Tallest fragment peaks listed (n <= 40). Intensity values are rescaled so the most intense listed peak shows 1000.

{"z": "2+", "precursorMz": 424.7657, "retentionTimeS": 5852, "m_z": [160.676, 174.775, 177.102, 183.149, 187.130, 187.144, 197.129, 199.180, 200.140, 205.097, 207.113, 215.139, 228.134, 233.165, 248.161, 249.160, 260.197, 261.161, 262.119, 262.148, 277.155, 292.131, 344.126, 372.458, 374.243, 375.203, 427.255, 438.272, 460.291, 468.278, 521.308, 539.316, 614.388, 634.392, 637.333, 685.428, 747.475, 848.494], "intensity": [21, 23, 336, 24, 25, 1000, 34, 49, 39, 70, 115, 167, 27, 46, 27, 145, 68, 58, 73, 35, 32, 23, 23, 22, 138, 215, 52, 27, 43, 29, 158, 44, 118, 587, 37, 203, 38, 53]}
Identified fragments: 187.144: a2, 634.392: y5, 375.203: int. LFN, 215.139: b2, 521.308: y4, 374.243: y3, 262.119: int. FN, 260.197: y2, 261.161: y4 2+, 200.140: int. NI-CO, 747.475: y6, 197.129: b2-H2O, 228.134: int. NI
Candidate sequences:
1) TLLFNIK [99%]
Formula: C41H69N9O10 | Precursor mass error: +0.1 ppm | Explained intensity: 62% | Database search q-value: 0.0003 | Source protein: Glycerol kinase (glpK, O66746) | Location: 183-189 | Precursor neutral mass: 847.517 Da | Order not fixed by the main ion series: I6-K7

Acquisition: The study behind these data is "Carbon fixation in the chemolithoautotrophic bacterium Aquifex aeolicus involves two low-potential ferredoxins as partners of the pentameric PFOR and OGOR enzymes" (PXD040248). The sample was taken from Aquifex aeolicus. Enzyme: trypsin. Which instrument and fragmentation? Q Exactive and HCD.